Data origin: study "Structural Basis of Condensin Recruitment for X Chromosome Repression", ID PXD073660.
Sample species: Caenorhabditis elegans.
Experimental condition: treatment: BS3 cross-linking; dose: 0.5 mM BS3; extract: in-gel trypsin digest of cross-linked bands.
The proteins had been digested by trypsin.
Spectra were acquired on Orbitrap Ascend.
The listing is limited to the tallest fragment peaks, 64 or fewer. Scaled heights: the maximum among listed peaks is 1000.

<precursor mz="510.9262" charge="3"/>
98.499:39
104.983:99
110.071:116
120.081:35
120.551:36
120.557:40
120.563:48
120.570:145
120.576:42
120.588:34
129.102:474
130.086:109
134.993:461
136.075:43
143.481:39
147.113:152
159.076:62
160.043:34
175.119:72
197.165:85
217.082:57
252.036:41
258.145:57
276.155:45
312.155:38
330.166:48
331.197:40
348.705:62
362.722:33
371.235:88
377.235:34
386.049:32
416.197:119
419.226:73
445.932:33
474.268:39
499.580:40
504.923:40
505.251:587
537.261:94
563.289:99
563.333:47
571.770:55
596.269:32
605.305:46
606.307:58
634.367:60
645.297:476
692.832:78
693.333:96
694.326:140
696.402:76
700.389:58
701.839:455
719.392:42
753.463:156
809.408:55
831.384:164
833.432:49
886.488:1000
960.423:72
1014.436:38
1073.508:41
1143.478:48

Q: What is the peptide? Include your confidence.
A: KLSELEHMC[Propionamide]LEK
How sure: 90%
Alternatives: n/a

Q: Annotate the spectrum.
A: imm(H) (110.071), y1-H2O (129.102), y1-NH3 (130.086), y1 (147.113), int. SE (217.082), y2-H2O (258.145), y2 (276.155), int. LSE-H2O (312.155), int. LSE (330.166), y6++ (416.197), b7++ (419.226), precursor-H2O+++ (504.923), precursor-NH3+++ (505.251), y8++ (537.261), y4 (563.289), b9++ (571.770), y10++ (645.297), b11++ (692.832), y11-NH3++ (693.333), y5 (694.326), b6 (700.389), y11++ (701.839), y6 (831.384), y7 (960.423), y8 (1073.508)

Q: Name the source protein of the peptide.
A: Chromosome condensation protein dpy-27 (dpy-27, P48996), residues 952 to 963.